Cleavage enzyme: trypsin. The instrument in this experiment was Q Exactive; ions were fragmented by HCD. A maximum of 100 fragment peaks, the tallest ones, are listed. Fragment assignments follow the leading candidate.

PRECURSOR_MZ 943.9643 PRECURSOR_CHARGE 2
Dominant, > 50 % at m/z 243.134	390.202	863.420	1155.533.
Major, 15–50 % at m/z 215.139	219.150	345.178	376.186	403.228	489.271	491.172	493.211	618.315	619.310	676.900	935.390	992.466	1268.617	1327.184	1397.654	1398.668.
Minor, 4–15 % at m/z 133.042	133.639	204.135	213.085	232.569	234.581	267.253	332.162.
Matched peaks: 1155.533: y10 | 863.420: y8 | 243.134: b2 | 390.202: b3 | 1398.668: y12 isotope | 992.466: y9 | 215.139: a2 | 1397.654: y12 | 1268.617: y11 | 403.228: y4 | 618.315: b5 | 376.186: EFV internal | 489.271: b4 | 619.310: y6 | 332.162: PFS internal
First choice: IEFVEIYEPFSEGQAK with an M+1 precursor
Match confidence: 0.99
Modified residues: none; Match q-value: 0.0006; Residues the ladder does not order: I1-E2, P9-F10, S11-E12, G13-K16